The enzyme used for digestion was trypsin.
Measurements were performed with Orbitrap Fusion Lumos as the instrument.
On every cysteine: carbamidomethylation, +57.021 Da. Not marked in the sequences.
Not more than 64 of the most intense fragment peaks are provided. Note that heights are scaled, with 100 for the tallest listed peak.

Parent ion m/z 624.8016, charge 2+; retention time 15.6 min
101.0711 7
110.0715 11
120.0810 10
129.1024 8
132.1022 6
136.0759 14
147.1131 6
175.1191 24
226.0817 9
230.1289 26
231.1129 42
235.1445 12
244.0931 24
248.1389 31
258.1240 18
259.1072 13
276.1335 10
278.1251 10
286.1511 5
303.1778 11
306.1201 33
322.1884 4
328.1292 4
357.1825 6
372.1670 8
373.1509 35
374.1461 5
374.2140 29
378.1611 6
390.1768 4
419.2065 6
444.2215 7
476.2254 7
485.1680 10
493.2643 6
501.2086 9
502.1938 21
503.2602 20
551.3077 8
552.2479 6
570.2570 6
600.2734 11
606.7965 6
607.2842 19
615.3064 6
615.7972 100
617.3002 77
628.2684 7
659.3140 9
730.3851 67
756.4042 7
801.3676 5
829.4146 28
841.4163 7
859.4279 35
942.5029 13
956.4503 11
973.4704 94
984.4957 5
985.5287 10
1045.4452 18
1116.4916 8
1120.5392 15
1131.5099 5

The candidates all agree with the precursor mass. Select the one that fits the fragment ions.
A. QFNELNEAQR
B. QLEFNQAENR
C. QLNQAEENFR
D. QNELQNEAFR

Answer: A
b and y ions matched: 11 for A, 3 for B, 3 for C and 3 for D.

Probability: 0.99
Ions assigned:
* 175.1191 = y1
* 303.1778 = y2
* 374.2140 = y3
* 503.2602 = y4
* 617.3002 = y5
* 730.3851 = y6
* 859.4279 = y7
* 973.4704 = y8
* 1120.5392 = y9
* 276.1335 = b2
* 390.1768 = b3
* 286.1511 = y2-NH3
* 600.2734 = y5-NH3
* 841.4163 = y7-H2O
* 956.4503 = y8-NH3
* 258.1240 = b2-H2O
* 259.1072 = b2-NH3
* 372.1670 = b3-H2O
* 373.1509 = b3-NH3
* 501.2086 = b4-H2O
* 502.1938 = b4-NH3
* 101.0711 = a1
* 248.1389 = a2
* 615.7972 = parent-H2O++
* 226.0817 = int. NE-H2O
* 244.0931 = int. NE
* 120.0810 = imm F